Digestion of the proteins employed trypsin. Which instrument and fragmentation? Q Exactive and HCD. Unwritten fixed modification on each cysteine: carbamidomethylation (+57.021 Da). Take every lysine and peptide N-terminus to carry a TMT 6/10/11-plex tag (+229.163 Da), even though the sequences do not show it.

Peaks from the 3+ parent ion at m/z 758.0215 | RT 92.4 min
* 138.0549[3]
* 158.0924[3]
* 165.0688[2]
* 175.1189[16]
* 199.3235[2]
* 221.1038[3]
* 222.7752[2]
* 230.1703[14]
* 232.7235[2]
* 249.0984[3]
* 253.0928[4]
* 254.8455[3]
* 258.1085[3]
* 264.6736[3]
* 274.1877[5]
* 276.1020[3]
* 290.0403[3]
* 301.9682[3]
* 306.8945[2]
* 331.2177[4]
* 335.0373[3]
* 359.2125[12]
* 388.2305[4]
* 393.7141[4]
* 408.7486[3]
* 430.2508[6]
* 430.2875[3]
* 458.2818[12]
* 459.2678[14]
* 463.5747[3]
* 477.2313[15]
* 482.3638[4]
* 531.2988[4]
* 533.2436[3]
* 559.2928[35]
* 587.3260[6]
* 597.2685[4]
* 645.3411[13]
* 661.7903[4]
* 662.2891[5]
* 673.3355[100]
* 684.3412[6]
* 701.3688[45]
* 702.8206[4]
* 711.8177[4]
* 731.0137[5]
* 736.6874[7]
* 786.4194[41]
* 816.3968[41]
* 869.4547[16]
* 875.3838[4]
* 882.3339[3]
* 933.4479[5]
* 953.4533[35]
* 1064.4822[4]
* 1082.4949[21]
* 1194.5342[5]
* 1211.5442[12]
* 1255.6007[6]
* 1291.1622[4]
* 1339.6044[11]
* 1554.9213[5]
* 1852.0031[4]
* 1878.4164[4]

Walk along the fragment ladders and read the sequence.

Since the precursor at m/z 758.0215 has charge 3+, its neutral mass is 2271.043 Da.

y series read C-terminus first; origin at water plus a proton (19.018):
y1 175.1189: +156.1011 = R
y2 274.1877: +99.0688 = V
y3 388.2305: +114.0428 = N
y4 459.2678: +71.0373 = A
y5 587.3260: +128.0582 = Q
y6 701.3688: +114.0428 = N
y7 816.3968: +115.0280 = D
y8 953.4533: +137.0565 = H
y9 1082.4949: +129.0416 = E
y10 1211.5442: +129.0493 = E
y11 1339.6044: +128.0602 = Q
Remaining mass between the last y ion and MH+: 932.45 = unidentified residues

From the N-terminus, the b series, with one proton (1.007) as its origin:
b1 359.2125: +358.2052 = E with the terminal +229.16
b2 430.2508: +71.0383 = A
b3 559.2928: +129.0420 = E
b4 673.3355: +114.0427 = N
b5 786.4194: +113.0839 = L/I
b6 933.4479: +147.0285 = M(+15.99)

The spectrum matches EAENLM[Oxidation]QEEHDNQANVR, whose calculated mass is 2271.039 Da. The ladders do not distinguish L from I.

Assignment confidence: 99%
Fragment annotation:
158.09	y1-17
175.12	y1
230.17	cleaved tag
253.09	HD internal
258.11	QE internal
274.19	y2
276.10	M[Oxidation]Q internal
331.22	a1
359.21	b1
388.23	y3
430.25	b2
459.27	y4
477.23	y8^2+
531.30	a3
533.24	y9-17^2+
559.29	b3
587.33	y5
597.27	y10-18^2+
645.34	a4
661.79	y11-17^2+
662.29	y11-17^2+ iso1
673.34	b4
684.34	y6-17
701.37	y6
736.69	precursor-64^3+
786.42	b5
816.40	y7
869.45	b6-64
933.45	b6
953.45	y8
1064.48	y9-18
1082.49	y9
1211.54	y10
1255.60	b9-64
1339.60	y11